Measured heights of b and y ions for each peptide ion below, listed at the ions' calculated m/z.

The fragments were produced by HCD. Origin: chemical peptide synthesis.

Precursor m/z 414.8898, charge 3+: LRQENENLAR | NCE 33
(175.119 0.637) = y1;(180.124 0.023) = y3++;(199.629 0.027) = b3++;
(246.156 1.000) = y2;(264.150 0.041) = b4++;(270.192 0.268) = b2;
(321.172 0.057) = b5++;(359.240 0.682) = y3;(385.693 0.062) = b6++;
(398.251 0.237) = b3;(473.283 0.743) = y4;(527.294 0.474) = b4;
(565.289 0.085) = y9++;(602.326 0.253) = y5;(641.337 0.557) = b5;
(716.369 0.066) = y6;(770.379 0.205) = b6;(884.422 0.119) = b7

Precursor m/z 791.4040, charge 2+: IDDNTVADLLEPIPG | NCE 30
(173.092 1.000) = y2;(229.118 0.008) = b2;(286.176 0.014) = y3;
(383.229 0.035) = y4;(458.188 0.009) = b4;(512.271 0.010) = y5;
(559.236 0.017) = b5;(658.304 0.026) = b6;(729.341 0.017) = b7;
(844.368 0.063) = b8;(957.452 0.080) = b9;(1070.536 0.023) = b10;
(1199.579 0.034) = b11

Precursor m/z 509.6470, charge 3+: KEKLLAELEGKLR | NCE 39
(175.119 0.328) = y1;(208.653 0.013) = y3++;(237.163 0.071) = y4++;
(258.145 0.100) = b2;(288.203 0.179) = y2;(301.685 0.021) = y5++;
(306.708 0.006) = b5++;(342.226 0.013) = b6++;(358.227 0.106) = y6++;
(386.240 0.058) = b3;(406.747 0.029) = b7++;(416.298 0.072) = y3;
(422.748 0.032) = y7++;(458.267 0.063) = y8++;(463.289 0.013) = b8++;
(473.319 1.000) = y4;(499.324 0.079) = b4;(514.809 0.046) = y9++;
(602.362 0.867) = y5;(612.408 0.060) = b5;(635.398 0.052) = y11++;
(683.445 0.056) = b6;(699.919 0.017) = y12++;(715.446 0.417) = y6;
(812.488 0.138) = b7;(844.489 0.194) = y7;(915.526 0.255) = y8;
(925.572 0.019) = b8;(1028.610 0.138) = y9;(1141.694 0.065) = y10

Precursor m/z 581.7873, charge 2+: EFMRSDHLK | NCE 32
(147.113 1.000) = y1;(260.197 0.192) = y2;(397.256 0.115) = y3;
(452.193 0.385) = b7++;(517.266 0.132) = y8++;(766.319 0.419) = b6;
(886.456 0.077) = y7;(1016.462 0.140) = b8